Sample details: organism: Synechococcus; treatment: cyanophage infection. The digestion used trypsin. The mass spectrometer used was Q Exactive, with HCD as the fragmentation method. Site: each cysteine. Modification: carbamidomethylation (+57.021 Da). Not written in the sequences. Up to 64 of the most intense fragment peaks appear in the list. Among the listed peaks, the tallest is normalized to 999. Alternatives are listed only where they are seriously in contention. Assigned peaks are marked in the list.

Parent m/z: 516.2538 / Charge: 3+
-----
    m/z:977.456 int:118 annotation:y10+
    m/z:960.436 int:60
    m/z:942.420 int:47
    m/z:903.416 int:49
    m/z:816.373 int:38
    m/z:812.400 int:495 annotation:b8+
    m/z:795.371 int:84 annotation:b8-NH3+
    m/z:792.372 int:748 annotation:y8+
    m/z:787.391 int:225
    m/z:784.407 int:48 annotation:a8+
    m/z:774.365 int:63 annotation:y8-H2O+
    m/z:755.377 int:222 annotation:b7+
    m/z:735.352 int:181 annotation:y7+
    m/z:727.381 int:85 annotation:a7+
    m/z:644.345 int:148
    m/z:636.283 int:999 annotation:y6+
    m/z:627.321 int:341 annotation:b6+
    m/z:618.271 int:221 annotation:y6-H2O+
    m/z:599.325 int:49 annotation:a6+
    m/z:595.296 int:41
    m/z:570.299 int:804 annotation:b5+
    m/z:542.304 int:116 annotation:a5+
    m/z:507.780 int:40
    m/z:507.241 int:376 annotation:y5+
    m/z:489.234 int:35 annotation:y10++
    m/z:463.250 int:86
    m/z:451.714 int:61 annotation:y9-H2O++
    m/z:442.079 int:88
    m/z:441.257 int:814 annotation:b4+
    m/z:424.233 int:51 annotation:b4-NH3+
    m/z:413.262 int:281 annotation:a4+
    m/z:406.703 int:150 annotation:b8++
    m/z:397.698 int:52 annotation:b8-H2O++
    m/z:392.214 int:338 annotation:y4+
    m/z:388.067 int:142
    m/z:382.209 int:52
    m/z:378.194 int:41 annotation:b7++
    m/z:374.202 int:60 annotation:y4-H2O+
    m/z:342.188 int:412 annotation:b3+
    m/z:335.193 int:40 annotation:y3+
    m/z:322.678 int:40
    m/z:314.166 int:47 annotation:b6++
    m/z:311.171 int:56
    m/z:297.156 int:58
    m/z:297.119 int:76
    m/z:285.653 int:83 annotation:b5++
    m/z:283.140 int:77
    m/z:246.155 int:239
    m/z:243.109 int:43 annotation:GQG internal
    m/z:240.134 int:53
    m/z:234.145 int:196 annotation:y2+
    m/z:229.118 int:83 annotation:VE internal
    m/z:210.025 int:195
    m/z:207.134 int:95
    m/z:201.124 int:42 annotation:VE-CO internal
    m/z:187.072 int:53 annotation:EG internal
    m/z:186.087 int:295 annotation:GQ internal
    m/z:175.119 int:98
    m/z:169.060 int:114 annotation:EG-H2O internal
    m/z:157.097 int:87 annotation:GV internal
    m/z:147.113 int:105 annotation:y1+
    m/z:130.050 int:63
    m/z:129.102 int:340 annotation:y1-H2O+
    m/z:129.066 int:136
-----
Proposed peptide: RGQVEGQGVEDGTSK
Estimated confidence: very high, 99%
Alternatives: none
Modified residues: none
Backbone bonds with an ion: 12 of 14
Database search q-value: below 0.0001
Stretches of unproven order: R1-Q3